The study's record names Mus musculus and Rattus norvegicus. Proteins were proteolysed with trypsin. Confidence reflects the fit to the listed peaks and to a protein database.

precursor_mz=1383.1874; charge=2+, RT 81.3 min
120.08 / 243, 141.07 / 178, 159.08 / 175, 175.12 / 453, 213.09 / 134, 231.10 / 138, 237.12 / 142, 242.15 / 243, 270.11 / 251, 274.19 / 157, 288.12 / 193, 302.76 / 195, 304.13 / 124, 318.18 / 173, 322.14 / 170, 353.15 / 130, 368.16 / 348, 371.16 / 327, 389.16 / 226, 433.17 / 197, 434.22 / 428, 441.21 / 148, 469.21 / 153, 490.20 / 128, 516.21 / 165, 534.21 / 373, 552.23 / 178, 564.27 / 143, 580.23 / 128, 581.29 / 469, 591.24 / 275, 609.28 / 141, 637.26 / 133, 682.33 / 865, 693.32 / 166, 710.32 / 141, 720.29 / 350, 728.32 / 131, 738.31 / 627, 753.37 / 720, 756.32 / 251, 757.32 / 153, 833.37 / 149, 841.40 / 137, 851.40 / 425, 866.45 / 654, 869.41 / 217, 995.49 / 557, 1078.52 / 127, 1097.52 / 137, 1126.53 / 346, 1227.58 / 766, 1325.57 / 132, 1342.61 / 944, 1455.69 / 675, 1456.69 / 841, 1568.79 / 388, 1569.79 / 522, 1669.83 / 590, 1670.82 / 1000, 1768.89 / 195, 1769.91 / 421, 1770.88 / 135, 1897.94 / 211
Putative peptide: GTETYGFIQVTLLDTMELATFC[Carbamidomethyl]VR [90%]
Calculated mass: 2764.3452 Da | Error: +5.4 ppm | Intensity explained: 77% | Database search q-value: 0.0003 | Neutral mass: 2764.360 Da
Assigned peaks: 1342.61 y11; 682.33 y5; 1456.69 y12 13C; 1227.58 y10; 753.37 y6; 1455.69 y12; 866.45 y7; 738.31 b7-H2O; 1669.83 y14; 995.49 y8; 1569.79 y13 13C; 581.29 y4; 175.12 y1; 434.22 y3; 851.40 b8-H2O; 1568.79 y13; 534.21 b5-H2O; 368.16 YGF internal; 1126.53 y9; 371.16 b4-H2O; 591.24 b6-H2O; 270.11 b3-H2O; 756.32 b7; 120.08 F immonium; 242.15 IQ internal; 389.16 b4; 869.41 b8; 1768.89 y15; 288.12 b3; 141.07 b2-H2O; 552.23 b5; 159.08 b2; 318.18 GFI internal; 322.14 TYG internal; 274.19 y2; 469.21 TYGF internal; 231.10 TE internal; 1770.88 b16; 213.09 TE-H2O internal; 1325.57 y11-NH3; 728.32 a7; 1078.52 b10-H2O; 304.13 TYG-H2O internal